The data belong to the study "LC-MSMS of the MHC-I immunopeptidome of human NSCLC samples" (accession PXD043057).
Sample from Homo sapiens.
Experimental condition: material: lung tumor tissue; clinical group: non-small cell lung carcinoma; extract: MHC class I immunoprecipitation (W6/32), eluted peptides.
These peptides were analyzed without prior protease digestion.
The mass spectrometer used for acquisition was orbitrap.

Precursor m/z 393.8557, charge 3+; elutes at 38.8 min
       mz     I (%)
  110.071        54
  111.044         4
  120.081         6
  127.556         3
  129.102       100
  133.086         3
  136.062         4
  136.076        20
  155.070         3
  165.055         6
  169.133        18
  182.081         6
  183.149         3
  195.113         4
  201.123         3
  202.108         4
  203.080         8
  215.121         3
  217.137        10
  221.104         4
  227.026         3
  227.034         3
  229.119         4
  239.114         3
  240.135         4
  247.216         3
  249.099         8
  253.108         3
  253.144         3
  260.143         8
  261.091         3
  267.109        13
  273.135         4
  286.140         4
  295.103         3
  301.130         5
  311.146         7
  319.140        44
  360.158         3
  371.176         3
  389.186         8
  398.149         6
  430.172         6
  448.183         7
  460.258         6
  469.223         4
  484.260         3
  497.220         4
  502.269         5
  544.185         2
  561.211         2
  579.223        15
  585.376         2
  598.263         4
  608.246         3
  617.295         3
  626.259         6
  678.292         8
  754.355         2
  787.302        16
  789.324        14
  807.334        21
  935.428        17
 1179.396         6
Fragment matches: 182.081 (y1), 319.140 (y2), 448.183 (y3), 579.223 (y4), 678.292 (y5), 807.334 (y6), 935.428 (y7), 502.269 (b4), 301.130 (y2-18), 430.172 (y3-18), 561.211 (y4-18), 789.324 (y6-18), 484.260 (b4-18), 217.137 (a2), 201.123 (internal-EV-28), 229.119 (internal-EV), 239.114 (internal-EH-28), 249.099 (internal-EH-18), 260.143 (internal-MK), 261.091 (internal-ME), 267.109 (internal-EH), 360.158 (internal-EVM), 371.176 (internal-MKE-18), 389.186 (internal-MKE), 398.149 (internal-MEH), 497.220 (internal-VMEH), 110.071 (Imm-H), 136.076 (Imm-Y)
Best hit: LMKEVMEHY - very high, 99%
Modifications: none | Calculated mass: 1178.5464 Da | Share of listed intensity explained: 54% | Cleavages seen: 7 of 8 | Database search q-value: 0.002 | Source protein: Procollagen-lysine,2-oxoglutarate 5-dioxygenase 2 (PLOD2, O00469) | Position in protein: 92-100 | Organism: Homo sapiens | Observed mass: 1178.545 Da